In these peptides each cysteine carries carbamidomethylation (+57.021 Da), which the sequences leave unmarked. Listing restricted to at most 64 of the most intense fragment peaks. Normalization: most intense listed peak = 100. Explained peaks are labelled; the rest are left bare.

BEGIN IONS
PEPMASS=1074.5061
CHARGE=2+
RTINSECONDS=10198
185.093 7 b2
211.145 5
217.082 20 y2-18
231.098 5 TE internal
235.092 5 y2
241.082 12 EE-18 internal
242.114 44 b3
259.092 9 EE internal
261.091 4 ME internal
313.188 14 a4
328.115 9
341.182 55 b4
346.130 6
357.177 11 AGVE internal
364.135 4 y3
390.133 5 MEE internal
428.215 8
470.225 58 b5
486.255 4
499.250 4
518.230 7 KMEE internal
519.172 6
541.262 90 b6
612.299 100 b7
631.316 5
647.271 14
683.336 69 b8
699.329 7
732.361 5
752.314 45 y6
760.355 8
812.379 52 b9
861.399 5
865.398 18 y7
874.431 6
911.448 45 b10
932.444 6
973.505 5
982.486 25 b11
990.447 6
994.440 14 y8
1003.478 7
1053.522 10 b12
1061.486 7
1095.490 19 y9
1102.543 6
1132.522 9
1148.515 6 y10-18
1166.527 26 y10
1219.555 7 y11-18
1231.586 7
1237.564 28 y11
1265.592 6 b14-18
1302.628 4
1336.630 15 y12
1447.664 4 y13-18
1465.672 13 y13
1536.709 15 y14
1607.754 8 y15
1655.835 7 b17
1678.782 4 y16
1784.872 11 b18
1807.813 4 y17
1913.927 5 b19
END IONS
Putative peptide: [Acetyl]-AAGVEAAAEVAATEIKMEEES
Certainty: 99%
Also possible: -
Modifications: acetylation on the N-terminus
Calculated monoisotopic mass: 2146.9940 Da
Mass error: +1.7 ppm
Bonds covered: 17 of 20
Protein match: Heterogeneous nuclear ribonucleoprotein M (HNRNPM, P52272)
Protein positions: 2-22
Organism: Homo sapiens
Observed mass: 2146.998 Da

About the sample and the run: The sample was prepared from Homo sapiens. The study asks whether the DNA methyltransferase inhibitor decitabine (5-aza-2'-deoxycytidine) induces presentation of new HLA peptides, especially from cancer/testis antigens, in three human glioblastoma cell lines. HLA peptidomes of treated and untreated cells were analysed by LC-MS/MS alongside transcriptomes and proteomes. Sample conditions: material: glioblastoma cell line cells. Fragmentation | HCD.